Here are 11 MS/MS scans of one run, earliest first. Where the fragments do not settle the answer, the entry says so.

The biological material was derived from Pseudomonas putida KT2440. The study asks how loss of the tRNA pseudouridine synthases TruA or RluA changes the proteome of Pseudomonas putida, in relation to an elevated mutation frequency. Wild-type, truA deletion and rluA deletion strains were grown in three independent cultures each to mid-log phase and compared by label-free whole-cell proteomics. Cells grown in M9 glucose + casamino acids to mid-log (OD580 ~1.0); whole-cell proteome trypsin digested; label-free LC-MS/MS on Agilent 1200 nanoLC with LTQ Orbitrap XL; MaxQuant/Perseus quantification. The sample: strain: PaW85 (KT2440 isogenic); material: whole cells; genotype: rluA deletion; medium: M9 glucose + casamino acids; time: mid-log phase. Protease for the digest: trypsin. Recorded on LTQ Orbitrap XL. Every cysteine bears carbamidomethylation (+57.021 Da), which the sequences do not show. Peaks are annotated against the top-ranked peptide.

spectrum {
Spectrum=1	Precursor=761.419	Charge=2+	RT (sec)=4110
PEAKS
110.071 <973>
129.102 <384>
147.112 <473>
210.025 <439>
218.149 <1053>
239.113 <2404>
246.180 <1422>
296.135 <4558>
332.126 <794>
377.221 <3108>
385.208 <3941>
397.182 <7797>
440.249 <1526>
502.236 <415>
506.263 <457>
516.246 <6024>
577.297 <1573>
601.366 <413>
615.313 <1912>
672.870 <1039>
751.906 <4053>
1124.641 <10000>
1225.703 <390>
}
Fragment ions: 147.11 = y1 +K, 218.15 = y2 +A, 601.37 = y6, 1124.64 = y12, 296.14 = b3 +GTH, 397.18 = b4 +T, 129.10 = y1-H2O, 672.87 = y14-H2O(2+), 751.91 = precursor-H2O(2+), 239.11 = internal-TH, 110.07 = immonium H
Suggested sequence: GTHTPNAAAVNAVVAK isolated at M+1 - low, 40% / GTHTPNAAAVGQVVAK isolated at M+1 - very low, 30%
The evidence is split between these peptides.

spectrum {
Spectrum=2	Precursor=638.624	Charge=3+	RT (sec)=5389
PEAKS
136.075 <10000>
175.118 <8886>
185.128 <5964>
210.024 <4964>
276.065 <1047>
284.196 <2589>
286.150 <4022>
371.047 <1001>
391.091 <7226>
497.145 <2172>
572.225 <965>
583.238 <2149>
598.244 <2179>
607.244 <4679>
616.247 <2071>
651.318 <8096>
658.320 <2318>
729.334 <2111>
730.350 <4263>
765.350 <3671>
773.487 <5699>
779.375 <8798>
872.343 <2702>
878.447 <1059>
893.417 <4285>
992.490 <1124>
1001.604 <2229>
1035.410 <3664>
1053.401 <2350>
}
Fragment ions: 175.12 = y1 +R, 651.32 = y5, 779.38 = y6 +Q, 878.45 = y7 +V, 872.34 = b8, 1035.41 = b9 +Y, 286.15 = y2-NH3, 136.08 = immonium Y
Suggested sequence: HYADQAEGYVQGQYQR isolated at M+1 - high, 90%

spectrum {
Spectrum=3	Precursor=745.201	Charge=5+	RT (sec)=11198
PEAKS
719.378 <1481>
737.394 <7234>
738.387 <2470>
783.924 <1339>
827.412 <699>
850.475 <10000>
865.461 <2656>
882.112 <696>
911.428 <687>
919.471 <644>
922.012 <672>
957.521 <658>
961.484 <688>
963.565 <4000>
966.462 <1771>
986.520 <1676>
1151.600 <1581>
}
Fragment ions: 783.92 = y15(2+), 865.46 = y16(2+) +Y, 922.01 = y17(2+) +L, 986.52 = y18(2+) +E, 919.47 = y25(3+), 737.39 = b8, 850.48 = b9 +L, 963.57 = b10 +L, 719.38 = b8-H2O
Suggested sequence: LHLASGSALLIDLNSNQELYSSHADRVVPIASVTK isolated at M+3 - low, 50% / LHLASGSALLIDLNSN(deam)QELYSSHADRVVPIASVTK isolated at M+2 - very low, 5%
The extra dalton could be deamidation or an isotope peak.

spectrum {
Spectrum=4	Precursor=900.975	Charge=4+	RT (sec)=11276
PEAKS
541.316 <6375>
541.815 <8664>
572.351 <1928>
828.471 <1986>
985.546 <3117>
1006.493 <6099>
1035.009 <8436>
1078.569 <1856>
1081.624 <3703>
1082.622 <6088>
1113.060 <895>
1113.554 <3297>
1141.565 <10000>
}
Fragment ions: 572.35 = y6, 828.47 = y9 +GAQ, 1006.49 = y19(2+), 1035.01 = y20(2+) +G, 1113.06 = y22(2+) +GV, 1141.57 = y23(2+) +G, 1113.55 = y22(2+) M+1
Suggested sequence: LTAGFNKPVYLLGGVGPSEREQAWEAGAQGVAGIR isolated at M+2 - low, 60%

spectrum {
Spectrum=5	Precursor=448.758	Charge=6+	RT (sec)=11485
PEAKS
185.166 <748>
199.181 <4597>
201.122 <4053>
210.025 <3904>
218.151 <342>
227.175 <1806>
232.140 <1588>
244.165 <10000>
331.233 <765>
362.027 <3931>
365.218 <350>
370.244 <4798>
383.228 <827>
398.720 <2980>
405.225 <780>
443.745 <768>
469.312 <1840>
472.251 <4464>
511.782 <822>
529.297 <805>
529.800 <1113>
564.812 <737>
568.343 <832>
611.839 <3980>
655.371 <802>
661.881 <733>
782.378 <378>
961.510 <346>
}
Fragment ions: 244.17 = y2 +PK, 511.78 = y9(2+), 611.84 = y11(2+) +SI, 370.24 = b3 +KQI, 469.31 = b4 +V, 655.37 = b6 +AD
Suggested sequence: KQIVADLDAQGLLVSIDDHALKVPK isolated at M+1 - high, 90%

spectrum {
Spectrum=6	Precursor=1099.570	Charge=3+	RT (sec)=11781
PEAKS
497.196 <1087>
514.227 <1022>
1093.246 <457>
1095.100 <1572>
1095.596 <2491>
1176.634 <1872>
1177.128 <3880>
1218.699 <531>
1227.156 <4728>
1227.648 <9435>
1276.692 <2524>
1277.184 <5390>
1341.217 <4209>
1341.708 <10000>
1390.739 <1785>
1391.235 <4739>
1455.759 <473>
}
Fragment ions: 1095.10 = y20(2+), 1176.63 = y21(2+) +Y, 1227.16 = y22(2+) +T, 1276.69 = y23(2+) +V, 1341.22 = y24(2+) +E, 1390.74 = y25(2+) +V, 514.23 = b5, 497.20 = b5-NH3, 1095.60 = y20(2+) M+1, 1177.13 = y21(2+) M+1, 1227.65 = y22(2+) M+1, 1277.18 = y23(2+) M+1, 1341.71 = y24(2+) M+1, 1391.24 = y25(2+) M+1
Suggested sequence: VNGNEVEVTYTNAEGEQKITFDKLIVAVGR isolated at M+3 - very low, 35% / VNGNEVEVTYTN(deam)AEGEQKITFDKLIVAVGR isolated at M+2 - very low, 15% / VN(deam)GNEVEVTYTNAEGEQKITFDKLIVAVGR isolated at M+2 - very low, 5%
The extra dalton could be deamidation or an isotope peak.

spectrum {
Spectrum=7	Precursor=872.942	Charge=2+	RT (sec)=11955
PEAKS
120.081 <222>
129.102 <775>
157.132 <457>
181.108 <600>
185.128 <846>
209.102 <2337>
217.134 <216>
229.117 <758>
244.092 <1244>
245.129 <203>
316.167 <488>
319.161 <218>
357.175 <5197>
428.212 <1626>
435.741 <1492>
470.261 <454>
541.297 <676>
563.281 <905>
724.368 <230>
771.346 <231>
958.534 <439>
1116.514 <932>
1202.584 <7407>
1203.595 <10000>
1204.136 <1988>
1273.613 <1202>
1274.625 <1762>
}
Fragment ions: 319.16 = y3 +GDK, 563.28 = y5 +MI, 1202.58 = y11, 1273.61 = y12 +A, 229.12 = b2 +LD, 357.18 = b3 +Q, 470.26 = b4 +L, 541.30 = b5 +A, 129.10 = y1-H2O, 428.21 = internal-DQLA, 1203.60 = y11 M+1, 1274.63 = y12 M+1
Suggested sequence: LDQLAPGEWGIMIGDK isolated at M+2 - high, 90%

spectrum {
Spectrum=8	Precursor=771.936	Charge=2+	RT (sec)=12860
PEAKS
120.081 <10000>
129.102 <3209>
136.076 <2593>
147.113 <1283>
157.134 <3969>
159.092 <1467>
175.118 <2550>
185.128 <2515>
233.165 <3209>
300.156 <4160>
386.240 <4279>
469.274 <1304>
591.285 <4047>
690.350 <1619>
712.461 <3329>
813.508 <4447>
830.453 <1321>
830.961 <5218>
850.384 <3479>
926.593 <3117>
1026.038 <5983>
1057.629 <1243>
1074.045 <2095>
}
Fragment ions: 147.11 = y1 +K, 712.46 = y6, 813.51 = y7 +T, 926.59 = y8 +L, 1057.63 = y9 +M, 185.13 = b2 +AL, 300.16 = b3 +D, 129.10 = y1-H2O, 157.13 = a2
Suggested sequence: ALDANMLTPIELIK isolated at M+1 - very high, 99%

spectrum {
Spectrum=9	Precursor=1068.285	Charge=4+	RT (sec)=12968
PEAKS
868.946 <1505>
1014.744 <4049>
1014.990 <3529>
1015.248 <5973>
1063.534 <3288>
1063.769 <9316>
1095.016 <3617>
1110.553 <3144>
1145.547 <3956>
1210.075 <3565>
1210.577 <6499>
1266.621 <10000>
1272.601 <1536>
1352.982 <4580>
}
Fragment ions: 1095.02 = y20(2+), 1145.55 = y21(2+) +T, 1210.08 = y22(2+) +E, 1266.62 = y23(2+) +L, 1014.74 = y36(4+), 868.95 = b15(2+), 1210.58 = b22-NH3(2+), 1063.53 = precursor-NH3(4+), 1014.99 = y36(4+) M+1, 1015.25 = y36(4+) M+2
Suggested sequence: VINQDEQLFGKVDHLLETGANDVMVVKPCAGSLDDRER isolated at M+2 - low, 60%

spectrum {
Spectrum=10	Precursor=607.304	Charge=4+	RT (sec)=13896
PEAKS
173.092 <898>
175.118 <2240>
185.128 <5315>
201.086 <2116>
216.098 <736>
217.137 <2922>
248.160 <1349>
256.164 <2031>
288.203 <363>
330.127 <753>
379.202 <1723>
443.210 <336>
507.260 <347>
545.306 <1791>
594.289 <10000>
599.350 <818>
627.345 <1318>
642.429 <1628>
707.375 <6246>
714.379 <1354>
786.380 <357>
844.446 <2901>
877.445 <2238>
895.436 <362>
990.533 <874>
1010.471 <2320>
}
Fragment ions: 248.16 = y2 +TK, 379.20 = y3 +M, 507.26 = y4 +Q, 594.29 = y5 +S, 707.38 = y6 +L, 895.44 = y8 +GM, 1010.47 = y9 +D, 185.13 = b2 +AL, 256.16 = b3 +A, 173.09 = internal-AE-CO, 201.09 = internal-AE, 216.10 = internal-SQ, 330.13 = internal-AEE
Suggested sequence: ALAEEILKGWNSTDGMLSQMTK isolated at M+3 - moderate, 80% / ALAEEILKGWN(deam)STDGMLSQMTK isolated at M+2 - very low, 5%
The extra dalton could be deamidation or an isotope peak.

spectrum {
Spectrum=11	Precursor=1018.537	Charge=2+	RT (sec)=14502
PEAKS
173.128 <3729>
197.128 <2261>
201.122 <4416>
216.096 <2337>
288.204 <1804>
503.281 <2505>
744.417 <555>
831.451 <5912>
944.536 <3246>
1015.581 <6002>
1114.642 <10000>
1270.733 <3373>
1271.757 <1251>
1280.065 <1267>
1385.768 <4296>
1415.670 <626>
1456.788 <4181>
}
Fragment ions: 503.28 = y5, 744.42 = y8 +AAV, 831.45 = y9 +S, 944.54 = y10 +I, 1015.58 = y11 +A, 1114.64 = y12 +V, 1270.73 = y14 +GV, 1385.77 = y15 +D, 1456.79 = y16 +A, 201.12 = b2 +SI, 173.13 = a2, 216.10 = internal-SQ
Suggested sequence: SISQYADGVVAISAAVAADVK isolated at M+1 - very high, 99%